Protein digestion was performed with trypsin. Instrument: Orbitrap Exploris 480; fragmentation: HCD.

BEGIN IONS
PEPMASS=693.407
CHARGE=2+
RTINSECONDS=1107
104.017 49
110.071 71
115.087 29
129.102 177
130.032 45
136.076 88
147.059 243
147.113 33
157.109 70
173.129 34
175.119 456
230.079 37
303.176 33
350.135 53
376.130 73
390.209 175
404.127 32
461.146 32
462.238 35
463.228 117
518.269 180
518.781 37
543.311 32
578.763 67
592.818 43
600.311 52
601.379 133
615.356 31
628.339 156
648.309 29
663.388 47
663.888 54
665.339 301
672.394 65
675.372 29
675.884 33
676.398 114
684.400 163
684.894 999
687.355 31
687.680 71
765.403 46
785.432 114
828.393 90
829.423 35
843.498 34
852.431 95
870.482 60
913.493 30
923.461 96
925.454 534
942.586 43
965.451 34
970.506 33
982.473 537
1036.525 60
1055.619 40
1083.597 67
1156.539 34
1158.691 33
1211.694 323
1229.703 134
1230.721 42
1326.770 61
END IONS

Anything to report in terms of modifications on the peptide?
No modifications to list.

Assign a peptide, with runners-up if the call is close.
RACIVLEQGLKR, probability 99%

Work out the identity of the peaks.
precursor-NH3 2+: 684.894
y1: 175.119
b11: 1211.694
precursor-H2O 2+: 684.400
y11: 1229.703
y5: 601.379
b7: 785.432
y1-H2O: 157.109
b10: 1083.597
y7: 843.498
b9: 970.506
b5: 543.311
y11 2+: 615.356
b8: 913.493

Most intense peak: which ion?
The annotation at m/z 684.894 is precursor-NH3 2+, which stands for the whole peptide after loss of ammonia.

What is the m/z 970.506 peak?
mz=970.506; ion=b9; description=the first 9 residues (RACIVLEQG), charge 1+